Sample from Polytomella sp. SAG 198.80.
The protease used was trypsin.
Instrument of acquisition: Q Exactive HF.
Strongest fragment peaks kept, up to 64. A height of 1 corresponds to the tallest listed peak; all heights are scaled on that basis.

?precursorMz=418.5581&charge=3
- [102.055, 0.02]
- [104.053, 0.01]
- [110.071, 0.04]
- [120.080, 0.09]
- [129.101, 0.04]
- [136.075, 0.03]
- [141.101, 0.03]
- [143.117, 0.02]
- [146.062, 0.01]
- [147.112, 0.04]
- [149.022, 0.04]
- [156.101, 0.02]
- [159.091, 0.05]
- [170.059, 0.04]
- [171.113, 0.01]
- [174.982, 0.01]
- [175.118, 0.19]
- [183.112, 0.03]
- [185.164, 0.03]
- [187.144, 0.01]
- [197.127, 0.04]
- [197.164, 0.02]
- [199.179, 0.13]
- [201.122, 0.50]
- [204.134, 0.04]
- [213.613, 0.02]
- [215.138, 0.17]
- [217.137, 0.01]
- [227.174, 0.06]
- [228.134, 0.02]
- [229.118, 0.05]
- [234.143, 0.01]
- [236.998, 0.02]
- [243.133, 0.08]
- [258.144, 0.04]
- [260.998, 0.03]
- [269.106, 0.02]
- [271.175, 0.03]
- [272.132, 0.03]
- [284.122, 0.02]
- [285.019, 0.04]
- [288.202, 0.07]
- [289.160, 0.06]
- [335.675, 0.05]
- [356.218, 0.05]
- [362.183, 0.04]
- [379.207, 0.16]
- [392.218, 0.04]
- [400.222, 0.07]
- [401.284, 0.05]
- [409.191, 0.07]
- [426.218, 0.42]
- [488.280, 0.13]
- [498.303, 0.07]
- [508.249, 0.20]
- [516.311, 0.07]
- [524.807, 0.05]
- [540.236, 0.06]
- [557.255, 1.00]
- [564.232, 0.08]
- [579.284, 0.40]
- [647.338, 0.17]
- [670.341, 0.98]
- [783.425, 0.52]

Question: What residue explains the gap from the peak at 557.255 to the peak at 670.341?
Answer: The two peaks differ by 113.086; this matches leucine or isoleucine (L/I), residue mass 113.084.

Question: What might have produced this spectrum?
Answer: DLELLLMHNR
How sure: 99%

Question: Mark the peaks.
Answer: 175.118 is y1 +R, 289.160 is y2 +N, 426.218 is y3 +H, 213.613 is y3++, 557.255 is y4 +M, 670.341 is y5 +L, 335.675 is y5++, 783.425 is y6 +L, 392.218 is y6++, 229.118 is b2 +DL, 272.132 is y2-NH3, 409.191 is y3-NH3, 540.236 is y4-NH3, 201.122 is a2, 199.179 is int LL-CO, 215.138 is int LE-CO, 227.174 is int LL, 243.133 is int LE, 269.106 is int MH, 356.218 is int LEL, 102.055 is immonium E, 104.053 is immonium M, 110.071 is immonium H

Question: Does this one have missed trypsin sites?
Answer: Count: 0.

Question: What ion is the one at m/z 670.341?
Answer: You are looking at y5 at m/z 670.341, which corresponds to the last 5 residues (LMHNR), charge 1+.

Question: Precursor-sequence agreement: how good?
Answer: Error -5.8 ppm vs. calculated m/z 418.5605.